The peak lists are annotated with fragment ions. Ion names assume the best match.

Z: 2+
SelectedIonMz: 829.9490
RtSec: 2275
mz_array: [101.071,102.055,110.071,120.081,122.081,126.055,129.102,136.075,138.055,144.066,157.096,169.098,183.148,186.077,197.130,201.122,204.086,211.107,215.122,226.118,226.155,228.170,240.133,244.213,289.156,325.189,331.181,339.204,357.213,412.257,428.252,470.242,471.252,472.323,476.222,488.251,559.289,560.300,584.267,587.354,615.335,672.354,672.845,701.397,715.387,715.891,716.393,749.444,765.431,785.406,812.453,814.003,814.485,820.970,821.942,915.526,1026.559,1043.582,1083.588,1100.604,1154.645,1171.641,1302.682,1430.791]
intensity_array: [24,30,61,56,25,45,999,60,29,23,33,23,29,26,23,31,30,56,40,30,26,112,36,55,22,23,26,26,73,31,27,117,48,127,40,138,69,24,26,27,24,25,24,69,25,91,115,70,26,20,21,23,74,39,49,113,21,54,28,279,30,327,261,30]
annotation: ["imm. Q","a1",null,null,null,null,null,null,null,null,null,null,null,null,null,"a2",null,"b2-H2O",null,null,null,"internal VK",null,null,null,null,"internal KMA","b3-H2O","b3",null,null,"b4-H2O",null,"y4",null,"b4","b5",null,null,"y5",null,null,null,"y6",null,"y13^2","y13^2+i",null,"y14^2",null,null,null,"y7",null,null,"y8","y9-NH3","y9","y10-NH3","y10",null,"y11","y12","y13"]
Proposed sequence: (ac)-SVKMAGQTINDRLLA (confidence 0.99)
Modifications: acetylation on the N-terminus
Molecular formula: C70H123N21O23S
Monoisotopic mass: 1657.8821 Da
Explained intensity: 51%
Bonds covered: 11 of 14
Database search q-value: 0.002
Protein: Phosphatidylinositol-binding clathrin assembly protein LAP (LOC103516095, A0A1S3DCN5)
Protein's organism: Diaphorina citri
Precursor neutral mass: 1657.883 Da

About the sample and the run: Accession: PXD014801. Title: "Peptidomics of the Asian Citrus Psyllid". The specimen is from Diaphorina citri. Proteolytic digestion was not part of the sample preparation. The peptides were measured on Orbitrap Fusion Lumos.